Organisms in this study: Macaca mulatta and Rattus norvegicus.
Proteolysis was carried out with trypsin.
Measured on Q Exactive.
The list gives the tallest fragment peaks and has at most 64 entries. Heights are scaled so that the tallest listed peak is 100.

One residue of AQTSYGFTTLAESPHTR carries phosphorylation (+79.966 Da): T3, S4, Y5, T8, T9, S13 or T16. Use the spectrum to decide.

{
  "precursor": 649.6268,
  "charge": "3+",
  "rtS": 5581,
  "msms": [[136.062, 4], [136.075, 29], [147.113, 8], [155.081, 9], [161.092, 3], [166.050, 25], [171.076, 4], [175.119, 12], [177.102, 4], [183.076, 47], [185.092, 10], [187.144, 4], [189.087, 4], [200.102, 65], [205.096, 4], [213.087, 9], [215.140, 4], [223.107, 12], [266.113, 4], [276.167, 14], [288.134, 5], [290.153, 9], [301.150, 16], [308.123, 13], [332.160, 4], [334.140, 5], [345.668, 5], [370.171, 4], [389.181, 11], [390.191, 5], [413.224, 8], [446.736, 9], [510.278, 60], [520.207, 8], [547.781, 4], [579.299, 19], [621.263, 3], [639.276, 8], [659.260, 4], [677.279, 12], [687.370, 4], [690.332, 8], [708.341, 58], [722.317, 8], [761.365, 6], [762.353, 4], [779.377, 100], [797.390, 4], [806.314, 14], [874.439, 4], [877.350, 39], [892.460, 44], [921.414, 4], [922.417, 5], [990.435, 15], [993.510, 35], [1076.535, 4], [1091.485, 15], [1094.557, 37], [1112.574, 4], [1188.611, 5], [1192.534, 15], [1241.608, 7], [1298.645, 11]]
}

Position of the modification: S13. Written out: AQTSYGFTTLAES[+79.9663]PHTR. A fit to y2 at 276.167, y3 at 413.224 and y4 at 510.278 is obtained with S13 and not with T16. Checked against y6 at 806.314, y7 at 877.350 and y8 at 990.435: S13 fits, no fit for T9. Supporting ion data: y7 at 877.350, y8 at 990.435 and y9 at 1091.485. Fit: S13, not T8.

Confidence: 0.99
Explained peaks:
175.12,y1
276.17,y2
413.22,y3
510.28,y4
677.28,y5
806.31,y6
877.35,y7
990.44,y8
1091.49,y9
1192.53,y10
200.10,b2
301.15,b3
579.30,y5-H3PO4
659.26,y5-H2O
290.15,y5-H3PO4++
708.34,y6-H3PO4
779.38,y7-H3PO4
390.19,y7-H3PO4++
892.46,y8-H3PO4
446.74,y8-H3PO4++
993.51,y9-H3PO4
1094.56,y10-H3PO4
547.78,y10-H3PO4++
1241.61,y11-H3PO4
1298.65,y12-H3PO4
183.08,b2-NH3
370.17,b4-H2O
161.09,TS-CO internal
171.08,TS-H2O internal
177.10,GF-CO internal
187.14,TL-CO internal
189.09,TS internal
205.10,GF internal
215.14,TL internal
308.12,SYG internal
136.08,immonium Y